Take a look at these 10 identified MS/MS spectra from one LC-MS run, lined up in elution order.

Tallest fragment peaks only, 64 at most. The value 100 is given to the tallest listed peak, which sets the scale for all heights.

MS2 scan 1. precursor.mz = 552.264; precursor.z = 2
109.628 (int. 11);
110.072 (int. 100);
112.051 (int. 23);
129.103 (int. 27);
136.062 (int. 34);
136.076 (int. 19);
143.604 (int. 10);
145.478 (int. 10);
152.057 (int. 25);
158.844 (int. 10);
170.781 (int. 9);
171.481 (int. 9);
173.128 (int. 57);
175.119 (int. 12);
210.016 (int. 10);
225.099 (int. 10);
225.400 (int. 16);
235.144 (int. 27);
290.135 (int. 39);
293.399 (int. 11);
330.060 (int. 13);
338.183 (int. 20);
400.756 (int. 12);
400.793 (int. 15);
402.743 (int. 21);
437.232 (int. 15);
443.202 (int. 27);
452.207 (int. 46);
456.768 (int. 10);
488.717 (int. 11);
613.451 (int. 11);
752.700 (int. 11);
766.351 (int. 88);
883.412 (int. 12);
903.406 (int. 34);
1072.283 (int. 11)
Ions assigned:
175.119 y1
766.351 y6
903.406 y7
452.207 y7^2
338.183 b3
443.202 y7-H2O^2
173.128 a2
225.099 int(HS)
110.072 immonium H
Sequence: TVHSNENFR
Estimated probability: 90%
Chemical formula: C46H70N16O16 | Neutral mass: 1102.513 Da

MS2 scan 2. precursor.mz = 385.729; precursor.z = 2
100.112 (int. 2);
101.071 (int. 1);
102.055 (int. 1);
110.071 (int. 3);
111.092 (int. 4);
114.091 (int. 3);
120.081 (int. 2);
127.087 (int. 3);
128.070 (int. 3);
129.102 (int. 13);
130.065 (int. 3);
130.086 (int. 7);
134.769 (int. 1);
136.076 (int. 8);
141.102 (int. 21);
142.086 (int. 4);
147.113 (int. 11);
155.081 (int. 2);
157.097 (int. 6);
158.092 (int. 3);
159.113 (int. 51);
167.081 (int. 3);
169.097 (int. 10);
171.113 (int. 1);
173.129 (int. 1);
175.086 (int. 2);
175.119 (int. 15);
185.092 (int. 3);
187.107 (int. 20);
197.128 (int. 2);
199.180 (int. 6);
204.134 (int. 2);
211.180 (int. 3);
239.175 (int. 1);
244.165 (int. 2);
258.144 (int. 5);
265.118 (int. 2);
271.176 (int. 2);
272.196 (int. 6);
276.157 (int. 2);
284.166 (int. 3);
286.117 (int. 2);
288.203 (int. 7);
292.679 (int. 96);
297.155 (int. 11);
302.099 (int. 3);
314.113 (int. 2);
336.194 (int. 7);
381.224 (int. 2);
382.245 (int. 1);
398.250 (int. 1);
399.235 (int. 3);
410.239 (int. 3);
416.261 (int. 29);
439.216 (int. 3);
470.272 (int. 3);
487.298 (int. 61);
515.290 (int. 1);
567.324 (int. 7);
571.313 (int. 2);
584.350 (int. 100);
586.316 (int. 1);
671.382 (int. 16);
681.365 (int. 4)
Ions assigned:
175.119 y1
288.203 y2
416.261 y3
487.298 y4
584.350 y5
292.679 y5^2
671.382 y6
336.194 y6^2
187.107 b2
158.092 y1-NH3
271.176 y2-NH3
398.250 y3-H2O
399.235 y3-NH3
470.272 y4-NH3
567.324 y5-NH3
169.097 b2-H2O
159.113 a2
157.097 int(SP-CO)
167.081 int(SP-H2O)
185.092 int(SP)
297.155 int(PAQ)
410.239 int(PAQI)
101.071 immonium Q
Sequence: VSPAQIR
Estimated probability: 99%
Chemical formula: C33H59N11O10 | Neutral mass: 769.443 Da

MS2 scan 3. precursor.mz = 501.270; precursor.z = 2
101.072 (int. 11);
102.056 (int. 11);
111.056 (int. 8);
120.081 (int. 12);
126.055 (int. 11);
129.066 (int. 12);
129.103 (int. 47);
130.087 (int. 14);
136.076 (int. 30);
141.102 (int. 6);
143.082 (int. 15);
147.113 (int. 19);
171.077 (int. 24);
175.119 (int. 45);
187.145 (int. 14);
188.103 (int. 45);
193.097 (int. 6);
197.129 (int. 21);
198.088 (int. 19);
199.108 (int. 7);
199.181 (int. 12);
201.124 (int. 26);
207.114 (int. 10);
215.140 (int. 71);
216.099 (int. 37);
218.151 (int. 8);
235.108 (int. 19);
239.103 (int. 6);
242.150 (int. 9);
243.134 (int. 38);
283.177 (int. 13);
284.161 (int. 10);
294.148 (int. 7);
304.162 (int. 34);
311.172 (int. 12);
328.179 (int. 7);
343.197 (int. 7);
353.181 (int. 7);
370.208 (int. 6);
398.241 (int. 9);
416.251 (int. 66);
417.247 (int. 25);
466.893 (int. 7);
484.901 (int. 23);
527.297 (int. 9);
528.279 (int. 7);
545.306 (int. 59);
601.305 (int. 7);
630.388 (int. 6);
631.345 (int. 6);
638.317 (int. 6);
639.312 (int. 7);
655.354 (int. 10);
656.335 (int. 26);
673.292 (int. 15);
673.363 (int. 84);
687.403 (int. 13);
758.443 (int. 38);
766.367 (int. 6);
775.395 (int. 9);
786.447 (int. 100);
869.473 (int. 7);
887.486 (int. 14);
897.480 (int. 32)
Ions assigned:
175.119 y1
304.162 y2
417.247 y3
545.306 y4
673.363 y5
786.447 y6
216.099 b2
527.297 y4-H2O
528.279 y4-NH3
655.354 y5-H2O
656.335 y5-NH3
328.179 y5-H2O^2
198.088 b2-H2O
311.172 b3-H2O
188.103 a2
187.145 int(TL-CO)
197.129 int(TL-H2O)
215.140 int(TL)
242.150 int(LQ)
243.134 int(LE)
343.197 int(TLQ)
370.208 int(LQQ)
101.072 immonium Q
102.056 immonium E
Sequence: NTLQQLER
Estimated probability: 99%
Chemical formula: C41H72N14O15 | Neutral mass: 1000.525 Da

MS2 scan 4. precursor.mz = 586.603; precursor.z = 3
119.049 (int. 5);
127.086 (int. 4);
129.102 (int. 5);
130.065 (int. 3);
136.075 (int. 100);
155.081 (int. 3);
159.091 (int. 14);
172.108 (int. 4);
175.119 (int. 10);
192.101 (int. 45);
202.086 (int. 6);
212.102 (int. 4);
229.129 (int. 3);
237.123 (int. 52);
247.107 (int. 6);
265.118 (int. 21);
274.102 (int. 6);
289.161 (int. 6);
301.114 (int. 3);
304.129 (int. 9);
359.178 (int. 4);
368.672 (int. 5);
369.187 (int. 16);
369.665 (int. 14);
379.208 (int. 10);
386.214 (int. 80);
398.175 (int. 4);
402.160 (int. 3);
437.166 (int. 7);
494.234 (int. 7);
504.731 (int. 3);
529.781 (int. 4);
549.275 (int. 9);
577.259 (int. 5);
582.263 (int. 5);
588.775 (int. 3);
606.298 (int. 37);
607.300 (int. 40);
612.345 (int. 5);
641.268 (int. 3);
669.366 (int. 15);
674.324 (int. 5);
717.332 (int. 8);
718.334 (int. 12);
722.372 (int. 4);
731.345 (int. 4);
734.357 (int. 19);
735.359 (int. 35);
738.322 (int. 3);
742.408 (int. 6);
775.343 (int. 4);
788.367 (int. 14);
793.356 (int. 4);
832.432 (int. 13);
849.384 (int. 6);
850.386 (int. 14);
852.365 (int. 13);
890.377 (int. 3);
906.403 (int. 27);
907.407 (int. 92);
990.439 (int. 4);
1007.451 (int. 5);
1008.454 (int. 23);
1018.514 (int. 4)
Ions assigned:
175.119 y1
379.208 y3
494.234 y4
641.268 y5
738.322 y6
369.665 y6^2
398.175 y7^2
852.365 y8
588.775 y12^2
582.263 b8
793.356 b11
674.324 y6-CH4SO
731.345 y7-CH4SO
788.367 y8-CH4SO
775.343 b11-H2O
172.108 a2
229.129 a3
Sequence: AQGGPGGGPGGLGGPM[Oxidation]DFGR
Estimated probability: 90%
Chemical formula: C73H112N24O25S | Neutral mass: 1756.787 Da

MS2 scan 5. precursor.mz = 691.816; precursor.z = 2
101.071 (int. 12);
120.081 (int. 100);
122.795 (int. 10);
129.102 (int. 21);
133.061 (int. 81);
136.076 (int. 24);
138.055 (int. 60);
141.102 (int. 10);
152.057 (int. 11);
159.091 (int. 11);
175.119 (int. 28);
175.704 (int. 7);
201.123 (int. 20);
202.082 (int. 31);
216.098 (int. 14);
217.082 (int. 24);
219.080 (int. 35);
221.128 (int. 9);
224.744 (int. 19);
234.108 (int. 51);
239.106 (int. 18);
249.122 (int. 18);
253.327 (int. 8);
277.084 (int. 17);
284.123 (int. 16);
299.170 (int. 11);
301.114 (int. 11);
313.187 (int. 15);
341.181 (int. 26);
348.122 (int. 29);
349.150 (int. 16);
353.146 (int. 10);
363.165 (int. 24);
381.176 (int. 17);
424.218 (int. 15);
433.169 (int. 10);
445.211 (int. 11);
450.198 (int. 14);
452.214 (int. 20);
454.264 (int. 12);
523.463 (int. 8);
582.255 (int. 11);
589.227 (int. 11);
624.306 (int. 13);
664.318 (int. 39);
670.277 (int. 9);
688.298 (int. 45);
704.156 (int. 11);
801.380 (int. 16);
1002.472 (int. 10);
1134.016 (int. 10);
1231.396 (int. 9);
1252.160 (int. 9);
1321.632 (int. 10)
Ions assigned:
133.061 y1
234.108 y2
381.176 y3
582.255 y5
219.080 b2
348.122 b3
589.227 b6
688.298 b7
801.380 b8
216.098 y2-H2O
217.082 y2-NH3
363.165 y3-H2O
284.123 b3-CH4SO
201.123 int(IS)
202.082 int(SN)
221.128 int(FT-CO)
249.122 int(FT)
277.084 int(M[Oxidation]E)
341.181 int(PSGV)
349.150 int(SNF)
450.198 int(SNFT)
454.264 int(PSGVI)
120.081 immonium F
Sequence: AM[Oxidation]EPSGVISNFTN
Estimated probability: 99%
Chemical formula: C58H91N15O22S | Neutral mass: 1381.617 Da

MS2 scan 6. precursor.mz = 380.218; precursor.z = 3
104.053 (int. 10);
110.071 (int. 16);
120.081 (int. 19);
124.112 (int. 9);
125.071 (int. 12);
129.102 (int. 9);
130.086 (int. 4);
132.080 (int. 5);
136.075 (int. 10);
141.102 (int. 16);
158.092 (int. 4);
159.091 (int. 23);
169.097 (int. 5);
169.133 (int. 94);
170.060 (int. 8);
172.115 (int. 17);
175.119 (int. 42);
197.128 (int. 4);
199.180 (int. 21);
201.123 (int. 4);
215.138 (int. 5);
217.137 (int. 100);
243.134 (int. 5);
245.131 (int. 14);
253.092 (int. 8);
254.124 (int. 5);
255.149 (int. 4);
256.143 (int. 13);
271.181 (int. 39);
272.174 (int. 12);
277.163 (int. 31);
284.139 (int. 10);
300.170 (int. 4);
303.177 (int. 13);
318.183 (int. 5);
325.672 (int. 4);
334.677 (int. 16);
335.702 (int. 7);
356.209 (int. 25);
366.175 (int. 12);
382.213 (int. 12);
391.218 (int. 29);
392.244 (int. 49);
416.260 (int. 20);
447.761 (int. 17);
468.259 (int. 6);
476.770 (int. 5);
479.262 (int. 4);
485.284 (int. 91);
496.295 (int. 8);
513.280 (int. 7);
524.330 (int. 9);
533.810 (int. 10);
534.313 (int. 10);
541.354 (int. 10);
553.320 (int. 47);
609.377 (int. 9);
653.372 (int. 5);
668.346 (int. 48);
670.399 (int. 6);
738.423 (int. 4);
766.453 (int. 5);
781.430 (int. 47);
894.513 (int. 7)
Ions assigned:
175.119 y1
303.177 y2
416.260 y3
553.320 y4
277.163 y4^2
668.346 y5
334.677 y5^2
781.430 y6
391.218 y6^2
894.513 y7
447.761 y7^2
513.280 y8^2
245.131 b2
158.092 y1-NH3
325.672 y5-H2O^2
382.213 y6-H2O^2
217.137 a2
253.092 int(DH)
366.175 int(LDH)
479.262 int(ILDH)
104.053 immonium M
110.071 immonium H
Sequence: LMILDHIQR
Estimated probability: 99%
Chemical formula: C50H87N15O13S | Neutral mass: 1137.632 Da

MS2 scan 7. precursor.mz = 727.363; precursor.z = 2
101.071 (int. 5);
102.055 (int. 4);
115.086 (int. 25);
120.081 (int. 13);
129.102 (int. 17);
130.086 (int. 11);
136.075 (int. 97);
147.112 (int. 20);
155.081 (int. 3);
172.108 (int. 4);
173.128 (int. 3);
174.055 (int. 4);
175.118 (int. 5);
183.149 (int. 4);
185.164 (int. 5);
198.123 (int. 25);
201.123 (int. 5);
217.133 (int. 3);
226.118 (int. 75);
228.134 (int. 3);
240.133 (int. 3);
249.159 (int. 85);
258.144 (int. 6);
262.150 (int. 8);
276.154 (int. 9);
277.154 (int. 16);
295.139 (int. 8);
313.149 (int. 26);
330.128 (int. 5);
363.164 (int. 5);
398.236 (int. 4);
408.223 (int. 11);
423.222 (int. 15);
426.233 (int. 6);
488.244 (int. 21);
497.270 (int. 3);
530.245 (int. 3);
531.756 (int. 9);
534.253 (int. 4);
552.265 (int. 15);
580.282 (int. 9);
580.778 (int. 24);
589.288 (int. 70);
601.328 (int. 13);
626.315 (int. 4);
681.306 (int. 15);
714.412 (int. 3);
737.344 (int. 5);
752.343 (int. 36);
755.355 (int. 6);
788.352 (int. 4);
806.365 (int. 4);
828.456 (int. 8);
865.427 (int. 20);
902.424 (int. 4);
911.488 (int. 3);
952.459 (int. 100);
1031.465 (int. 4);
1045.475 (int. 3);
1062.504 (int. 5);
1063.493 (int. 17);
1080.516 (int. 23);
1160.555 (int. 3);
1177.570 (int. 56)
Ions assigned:
147.112 y1
276.154 y2
423.222 y3
552.265 y4
681.306 y5
752.343 y6
865.427 y7
952.459 y8
1080.516 y9
1177.570 y10
277.154 b2
129.102 y1-H2O
130.086 y1-NH3
258.144 y2-H2O
534.253 y4-H2O
1062.504 y9-H2O
1063.493 y9-NH3
531.756 y9-H2O^2
580.282 y10-H2O^2
580.778 y10-NH3^2
1160.555 b10-H2O
249.159 a2
173.128 int(SI-CO)
198.123 int(PQ-CO)
201.123 int(SI)
226.118 int(PQ)
295.139 int(PQS-H2O)
313.149 int(PQS)
330.128 int(AEE)
426.233 int(LPQS)
497.270 int(PQSIA)
626.315 int(PQSIAE)
101.071 immonium Q
102.055 immonium E
120.081 immonium F
136.075 immonium Y
Sequence: YLPQSIAEEFEK
Estimated probability: 99%
Chemical formula: C67H100N14O22 | Neutral mass: 1452.711 Da

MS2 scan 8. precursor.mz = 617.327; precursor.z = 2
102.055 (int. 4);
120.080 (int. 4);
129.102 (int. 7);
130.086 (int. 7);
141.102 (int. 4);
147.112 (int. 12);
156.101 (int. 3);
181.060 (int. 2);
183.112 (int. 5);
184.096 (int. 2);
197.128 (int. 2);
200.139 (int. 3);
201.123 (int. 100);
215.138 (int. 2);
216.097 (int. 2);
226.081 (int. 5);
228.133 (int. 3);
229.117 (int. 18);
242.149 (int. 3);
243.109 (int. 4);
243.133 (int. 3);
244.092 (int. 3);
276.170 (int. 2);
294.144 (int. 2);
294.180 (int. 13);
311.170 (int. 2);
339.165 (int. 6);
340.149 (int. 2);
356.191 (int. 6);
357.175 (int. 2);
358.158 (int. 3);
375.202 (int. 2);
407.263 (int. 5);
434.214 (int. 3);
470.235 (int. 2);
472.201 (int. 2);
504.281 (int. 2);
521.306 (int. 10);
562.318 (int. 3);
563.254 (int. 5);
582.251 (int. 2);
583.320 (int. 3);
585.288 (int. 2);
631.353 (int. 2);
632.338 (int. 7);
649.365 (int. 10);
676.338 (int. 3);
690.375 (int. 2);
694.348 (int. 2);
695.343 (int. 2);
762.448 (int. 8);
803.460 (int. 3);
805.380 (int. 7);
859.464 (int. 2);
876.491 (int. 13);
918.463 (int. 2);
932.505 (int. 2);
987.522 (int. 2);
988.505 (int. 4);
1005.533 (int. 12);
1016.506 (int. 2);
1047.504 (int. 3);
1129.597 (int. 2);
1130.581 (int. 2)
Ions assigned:
147.112 y1
294.180 y2
407.263 y3
521.306 y4
649.365 y5
762.448 y6
876.491 y7
1005.533 y8
229.117 b2
358.158 b3
472.201 b4
585.288 b5
129.102 y1-H2O
130.086 y1-NH3
276.170 y2-H2O
504.281 y4-NH3
632.338 y5-NH3
859.464 y7-NH3
987.522 y8-H2O
988.505 y8-NH3
340.149 b3-H2O
201.123 a2
200.139 int(NL-CO)
215.138 int(LE-CO)
216.097 int(EN-CO)
226.081 int(EN-H2O)
228.133 int(NL)
242.149 int(LQ)
243.109 int(QN)
243.133 int(LE)
244.092 int(EN)
339.165 int(LEN-H2O)
356.191 int(NLQ)
357.175 int(LEN)
375.202 int(NLF)
470.235 int(NLQN)
102.055 immonium E
120.080 immonium F
Sequence: DLENLQNLFK
Estimated probability: 99%
Chemical formula: C55H88N14O18 | Neutral mass: 1232.639 Da

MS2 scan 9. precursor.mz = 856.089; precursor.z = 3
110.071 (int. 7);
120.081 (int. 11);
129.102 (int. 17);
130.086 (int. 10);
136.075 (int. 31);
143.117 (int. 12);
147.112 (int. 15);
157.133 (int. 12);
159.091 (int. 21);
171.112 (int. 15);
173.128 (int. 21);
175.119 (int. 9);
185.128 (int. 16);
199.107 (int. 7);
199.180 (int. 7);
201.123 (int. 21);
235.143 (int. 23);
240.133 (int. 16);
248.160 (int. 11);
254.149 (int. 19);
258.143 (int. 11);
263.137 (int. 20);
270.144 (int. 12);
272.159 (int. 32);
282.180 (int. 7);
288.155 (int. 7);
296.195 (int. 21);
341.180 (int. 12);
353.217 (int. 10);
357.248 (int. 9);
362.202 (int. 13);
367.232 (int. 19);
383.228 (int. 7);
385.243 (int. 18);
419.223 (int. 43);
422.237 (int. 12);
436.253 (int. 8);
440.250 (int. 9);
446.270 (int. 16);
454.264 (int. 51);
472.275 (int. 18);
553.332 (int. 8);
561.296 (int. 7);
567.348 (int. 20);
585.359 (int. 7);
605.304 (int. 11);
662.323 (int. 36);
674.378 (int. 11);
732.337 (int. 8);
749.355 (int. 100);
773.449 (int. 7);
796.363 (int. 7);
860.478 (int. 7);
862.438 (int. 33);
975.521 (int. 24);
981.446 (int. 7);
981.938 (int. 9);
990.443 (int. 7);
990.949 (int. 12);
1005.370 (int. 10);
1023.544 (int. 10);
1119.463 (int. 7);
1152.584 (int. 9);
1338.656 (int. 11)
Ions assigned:
175.119 y1
446.270 y4
561.296 y5
674.378 y6
773.449 y7
860.478 y8
1023.544 y9
1152.584 y10
1338.656 y11
263.137 b2
235.143 a2
110.071 immonium H
136.075 immonium Y
159.091 immonium W
Sequence: VYIAM[Oxidation]AGQHQIWEYSVLDGITR
Estimated probability: 90%
Chemical formula: C116H176N30O34S | Neutral mass: 2565.245 Da

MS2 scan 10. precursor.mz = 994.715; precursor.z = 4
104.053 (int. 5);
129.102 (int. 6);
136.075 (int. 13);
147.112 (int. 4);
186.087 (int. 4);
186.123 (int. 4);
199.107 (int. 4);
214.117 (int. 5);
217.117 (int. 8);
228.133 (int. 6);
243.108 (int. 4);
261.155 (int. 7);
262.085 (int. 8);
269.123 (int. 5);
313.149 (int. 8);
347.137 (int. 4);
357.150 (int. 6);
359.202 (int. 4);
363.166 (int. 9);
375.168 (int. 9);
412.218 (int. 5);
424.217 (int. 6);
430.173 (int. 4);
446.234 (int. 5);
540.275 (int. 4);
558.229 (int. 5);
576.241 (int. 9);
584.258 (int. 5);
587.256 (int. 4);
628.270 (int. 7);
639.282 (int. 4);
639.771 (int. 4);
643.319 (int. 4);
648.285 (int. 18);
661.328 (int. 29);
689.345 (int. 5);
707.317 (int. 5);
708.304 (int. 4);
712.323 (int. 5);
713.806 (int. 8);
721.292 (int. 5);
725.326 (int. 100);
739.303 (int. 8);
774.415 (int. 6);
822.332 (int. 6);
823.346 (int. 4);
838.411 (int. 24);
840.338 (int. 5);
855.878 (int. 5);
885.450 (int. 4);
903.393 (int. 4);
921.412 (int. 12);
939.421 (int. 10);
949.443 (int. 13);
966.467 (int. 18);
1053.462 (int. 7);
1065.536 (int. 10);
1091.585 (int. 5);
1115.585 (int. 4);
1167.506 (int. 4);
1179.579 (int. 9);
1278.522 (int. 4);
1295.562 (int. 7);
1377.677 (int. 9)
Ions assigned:
147.112 y1
261.155 y2
424.217 y3
628.270 y5
725.326 y6
363.166 y6^2
838.411 y7
966.467 y8
1065.536 y9
1179.579 y10
1377.677 y12
689.345 y12^2
347.137 b4
576.241 b6
739.303 b7
939.421 b9
1053.462 b10
1167.506 b11
1295.562 b12
129.102 y1-H2O
661.328 y6-CH4SO
708.304 y6-NH3
774.415 y7-CH4SO
949.443 y8-NH3
1115.585 y10-CH4SO
430.173 b5-H2O
558.229 b6-H2O
721.292 b7-H2O
921.412 b9-H2O
186.087 int(NA)
186.123 int(VN-CO)
199.107 int(PT)
214.117 int(VN)
228.133 int(NI)
243.108 int(NQ)
262.085 int(M[Oxidation]N)
313.149 int(NPT)
357.150 int(NNQ)
375.168 int(LM[Oxidation]N)
412.218 int(PTNV)
540.275 int(PTNVQ)
104.053 immonium M
136.075 immonium Y
Sequence: MGGTTQYTVNNQMVNATLM[Oxidation]NIADNPTNVQLPGM[Oxidation]YNK
Estimated probability: 90%
Chemical formula: C166H267N47O58S4 | Neutral mass: 3974.831 Da

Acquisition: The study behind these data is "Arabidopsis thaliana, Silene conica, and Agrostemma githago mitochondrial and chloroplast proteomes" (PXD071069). The study asks how loss of mitochondrial tRNA and ribosomal protein genes has reshaped the mitochondrial translation machinery, by comparing proteomes of purified mitochondria, purified chloroplasts and total leaf tissue across flowering plants with different mitochondrial gene content. Two biological replicates were taken per species and sample type. This subset holds the Arabidopsis thaliana purified chloroplast replicates. Sample details: organism: Arabidopsis thaliana; strain: Col-0; material: purified chloroplasts from rosette leaves; time: about 9 weeks after sowing; medium: potting mix, short day (10 h light); extract: PreOmics iST lysis, S-trap tryptic digest. Digested with trypsin. Setup: Q Exactive HF, HCD.